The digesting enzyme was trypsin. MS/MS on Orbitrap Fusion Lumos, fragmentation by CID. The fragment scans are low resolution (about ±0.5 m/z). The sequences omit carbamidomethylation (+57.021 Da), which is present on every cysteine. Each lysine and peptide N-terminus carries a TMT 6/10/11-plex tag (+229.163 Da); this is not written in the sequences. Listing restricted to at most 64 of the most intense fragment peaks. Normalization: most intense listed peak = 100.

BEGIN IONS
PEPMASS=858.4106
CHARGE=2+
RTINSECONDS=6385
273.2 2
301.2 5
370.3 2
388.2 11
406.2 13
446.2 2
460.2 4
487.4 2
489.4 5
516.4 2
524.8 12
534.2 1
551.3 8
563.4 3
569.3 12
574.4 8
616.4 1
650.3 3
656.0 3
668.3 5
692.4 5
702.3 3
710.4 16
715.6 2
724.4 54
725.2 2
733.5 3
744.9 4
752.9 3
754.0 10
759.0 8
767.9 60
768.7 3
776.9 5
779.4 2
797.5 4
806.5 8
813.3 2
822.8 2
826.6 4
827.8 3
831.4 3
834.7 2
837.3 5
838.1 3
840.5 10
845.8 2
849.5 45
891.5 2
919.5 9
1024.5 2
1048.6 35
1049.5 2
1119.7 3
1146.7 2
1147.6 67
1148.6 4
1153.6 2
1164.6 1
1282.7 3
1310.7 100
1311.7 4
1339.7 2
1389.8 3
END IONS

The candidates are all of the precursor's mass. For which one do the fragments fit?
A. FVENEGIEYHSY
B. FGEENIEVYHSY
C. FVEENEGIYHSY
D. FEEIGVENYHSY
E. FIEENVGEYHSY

Answer: B
b and y ions matched in the spectrum: 7 for A, 17 for B, 8 for C, 7 for D and 7 for E.

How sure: very strong
Matched peaks:
y3-H2O	388.2
y3	406.2
y4-H2O	551.3
b3	563.4
y4	569.3
y5-H2O	650.3
y5	668.3
b4	692.4
b10++	724.4
b11-H2O++	759.0
b11++	767.9
y6-H2O	779.4
y6	797.5
b5	806.5
p-H2O++	849.5
b6	919.5
b7	1048.6
b7 13C	1049.5
a8	1119.7
b8	1147.6
b8 13C	1148.6
y9	1153.6
b9	1310.7
b9 13C	1311.7
y11	1339.7